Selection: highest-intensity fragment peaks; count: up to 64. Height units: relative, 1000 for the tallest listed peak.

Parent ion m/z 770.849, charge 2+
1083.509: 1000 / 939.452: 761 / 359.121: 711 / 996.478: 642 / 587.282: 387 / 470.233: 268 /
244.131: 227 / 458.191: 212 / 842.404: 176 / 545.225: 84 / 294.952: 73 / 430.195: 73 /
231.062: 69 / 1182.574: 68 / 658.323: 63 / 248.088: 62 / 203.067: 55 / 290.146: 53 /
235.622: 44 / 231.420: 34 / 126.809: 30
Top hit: DDQVSGPPSAPAEDR (99%)
Mods: none | Chemical formula: C62H97N19O27 | Calculated mass: 1539.6801 Da | Backbone bonds with an ion: 9 of 14 | Order taken from the database: P8-S9, P11-E13, D14-R15
Fragment ions: y2 (290.146); y5 (587.282); y6 (658.323); y8 (842.404); y9 (939.452); y9++ (470.233); y10 (996.478); y11 (1083.509); y12 (1182.574); b2 (231.062); b3 (359.121); b4 (458.191); b5 (545.225); a2 (203.067); a4 (430.195); int(VSG) (244.131)

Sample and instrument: Species of origin: Homo sapiens. Fragmentation used: HCD.